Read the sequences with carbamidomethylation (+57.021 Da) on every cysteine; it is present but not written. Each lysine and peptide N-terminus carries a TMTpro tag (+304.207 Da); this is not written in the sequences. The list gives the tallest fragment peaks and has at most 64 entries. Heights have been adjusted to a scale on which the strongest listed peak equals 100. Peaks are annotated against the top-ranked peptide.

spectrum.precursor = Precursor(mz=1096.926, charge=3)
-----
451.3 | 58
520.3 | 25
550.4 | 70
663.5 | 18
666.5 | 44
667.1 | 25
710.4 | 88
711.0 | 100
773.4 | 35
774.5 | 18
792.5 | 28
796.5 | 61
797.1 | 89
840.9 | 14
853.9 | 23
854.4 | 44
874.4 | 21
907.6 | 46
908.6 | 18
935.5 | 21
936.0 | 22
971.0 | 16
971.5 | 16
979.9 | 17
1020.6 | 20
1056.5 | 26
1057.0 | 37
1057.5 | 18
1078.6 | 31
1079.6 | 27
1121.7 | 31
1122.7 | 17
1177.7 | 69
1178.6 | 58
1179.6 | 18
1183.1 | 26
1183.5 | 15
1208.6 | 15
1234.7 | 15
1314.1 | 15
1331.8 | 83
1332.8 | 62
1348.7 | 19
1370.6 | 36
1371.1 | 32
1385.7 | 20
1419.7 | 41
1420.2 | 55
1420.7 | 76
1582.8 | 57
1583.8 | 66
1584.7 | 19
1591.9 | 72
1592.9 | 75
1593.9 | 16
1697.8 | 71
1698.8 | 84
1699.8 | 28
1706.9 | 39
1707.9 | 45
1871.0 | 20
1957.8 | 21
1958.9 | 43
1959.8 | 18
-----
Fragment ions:
451.3  y1
550.4  y2
663.5  y3
792.5  y4
907.6  y5
1020.6  y6
1121.7  y7
1331.8  y9
666.5  y9²⁺
1591.9  y11
796.5  y11²⁺
1706.9  y12
854.4  y12²⁺
936.0  y13²⁺
971.5  y14²⁺
1057.0  y16²⁺
1208.6  y19²⁺
1385.7  y23²⁺
520.3  b2
773.4  b5
874.4  b6
1078.6  b8
1177.7  b9
1348.7  b11
710.4  b12²⁺
1582.8  b13
1697.8  b14
1957.8  b16
979.9  b16²⁺
1314.1  b22²⁺
1370.6  b23²⁺
1420.2  b24²⁺
1183.1  b20-H2O²⁺ or b20-NH3²⁺
1234.7  b10 or y8
908.6  y5 M+1
1122.7  y7 M+1
1178.6  b9 M+1
1332.8  y9 M+1
1583.8  b13 M+1
1592.9  y11 M+1
1698.8  b14 M+1
1707.9  y12 M+1
Possible identities:
* NTPGVTGFVGNAYDPYPLTLDEIVK, 0.99
Molecular formula: C139[13C]14H236N30[15N]4O45
Intensity explained: 71%
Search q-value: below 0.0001
Source protein: Transcription termination/antitermination protein NusG (nusG, A0ABY3WH70)
Protein's organism: Streptomyces formicae
Precursor neutral mass: 3287.756 Da

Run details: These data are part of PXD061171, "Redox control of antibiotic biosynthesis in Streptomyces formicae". The sample was taken from Streptomyces formicae. Experimental condition: material: whole-cell biomass; medium: SFM agar; time: 5 days growth. Proteins were digested with trypsin. Setup: Orbitrap Eclipse, CID. MS2 resolution: low (0.5 m/z tolerance).